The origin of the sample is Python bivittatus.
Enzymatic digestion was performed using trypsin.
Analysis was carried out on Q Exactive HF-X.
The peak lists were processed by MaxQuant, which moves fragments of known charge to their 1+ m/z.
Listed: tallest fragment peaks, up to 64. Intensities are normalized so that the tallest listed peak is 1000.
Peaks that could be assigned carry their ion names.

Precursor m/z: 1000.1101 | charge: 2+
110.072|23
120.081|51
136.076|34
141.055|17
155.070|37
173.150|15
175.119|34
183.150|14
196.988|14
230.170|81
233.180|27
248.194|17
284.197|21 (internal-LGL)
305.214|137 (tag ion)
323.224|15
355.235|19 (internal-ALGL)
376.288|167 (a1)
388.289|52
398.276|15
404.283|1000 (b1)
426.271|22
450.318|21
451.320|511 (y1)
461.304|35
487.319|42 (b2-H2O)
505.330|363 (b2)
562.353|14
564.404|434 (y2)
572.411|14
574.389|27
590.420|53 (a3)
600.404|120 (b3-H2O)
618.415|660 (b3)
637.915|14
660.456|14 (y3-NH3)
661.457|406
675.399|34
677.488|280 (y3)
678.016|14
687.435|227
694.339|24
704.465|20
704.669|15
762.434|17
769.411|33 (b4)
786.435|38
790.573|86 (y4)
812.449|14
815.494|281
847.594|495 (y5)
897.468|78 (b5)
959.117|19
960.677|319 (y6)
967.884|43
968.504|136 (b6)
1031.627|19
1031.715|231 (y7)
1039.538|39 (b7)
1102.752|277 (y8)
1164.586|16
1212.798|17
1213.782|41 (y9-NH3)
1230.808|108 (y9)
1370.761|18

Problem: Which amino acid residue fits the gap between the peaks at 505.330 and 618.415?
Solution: The observed gap, 113.085, agrees with the residue mass of leucine or isoleucine (L/I), 113.084.

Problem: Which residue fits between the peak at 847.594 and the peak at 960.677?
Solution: Difference 113.083, in line with leucine or isoleucine (L/I) (residue mass 113.084).

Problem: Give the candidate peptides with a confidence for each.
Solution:
- (tmtpro)-VTLC(triox)QAALGLILK(tmtpro), probable, 90%

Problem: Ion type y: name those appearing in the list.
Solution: y1, y2, y3, y4, y5, y6, y7, y8 and y9.

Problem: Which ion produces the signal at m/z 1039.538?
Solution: It is b7 at m/z 1039.538: the first 7 residues (VTLCQAA), charge 1+.

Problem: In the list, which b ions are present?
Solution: b1, b2, b3, b4, b5, b6 and b7.

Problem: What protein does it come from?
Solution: Methylcrotonoyl-CoA carboxylase subunit alpha, mitochondrial (MCCC1, A0A9F2KUX8), residues 442 to 454.